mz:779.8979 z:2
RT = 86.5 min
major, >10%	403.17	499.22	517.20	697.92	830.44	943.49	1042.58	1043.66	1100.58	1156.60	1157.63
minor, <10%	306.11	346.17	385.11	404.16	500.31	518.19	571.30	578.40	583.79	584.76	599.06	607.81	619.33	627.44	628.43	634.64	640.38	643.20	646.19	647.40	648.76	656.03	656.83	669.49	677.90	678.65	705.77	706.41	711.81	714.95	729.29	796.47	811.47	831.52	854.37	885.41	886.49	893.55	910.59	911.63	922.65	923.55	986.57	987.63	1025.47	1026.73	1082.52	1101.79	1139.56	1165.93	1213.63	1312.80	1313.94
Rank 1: MDVINTRIVNPTGE
Reliability: 99%
Also possible: none in contention
Modified residues: none | Calculated monoisotopic mass: 1557.7821 Da | Mass error: -0.5 ppm | Explained intensity: 79% | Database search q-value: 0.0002 | Measured neutral mass: 1557.781 Da
Marked peaks: 306.11 [y3]; 346.17 [b3]; 385.11 [y4-18]; 403.17 [y4]; 404.16 [y4+i]; 499.22 [y5-18]; 500.31 [y5-18+i]; 517.20 [y5]; 518.19 [y5+i]; 656.83 [y12^2]; 677.90 [b12^2]; 706.41 [b13^2]; 729.29 [y7]; 830.44 [b7]; 831.52 [b7+i]; 885.41 [y8]; 886.49 [y8+i]; 943.49 [b8]; 986.57 [y9]; 987.63 [y9+i]; 1025.47 [b9-17]; 1042.58 [b9]; 1043.66 [b9+i]; 1082.52 [y10-18]; 1100.58 [y10]; 1139.56 [b10-17]; 1156.60 [b10]; 1157.63 [b10+i]; 1213.63 [y11]; 1312.80 [y12]; 1313.94 [y12+i]

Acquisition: Species: Schizosaccharomyces pombe OY26. Conditions of this sample: strain: oy26; material: whole cell lysate; extract: in-gel digest with GluC. Proteolysis was carried out with Glu-C. Mass spectrometer: LTQ Orbitrap Elite. Fragmentation method: CID. MS2 resolution: low (0.5 m/z tolerance).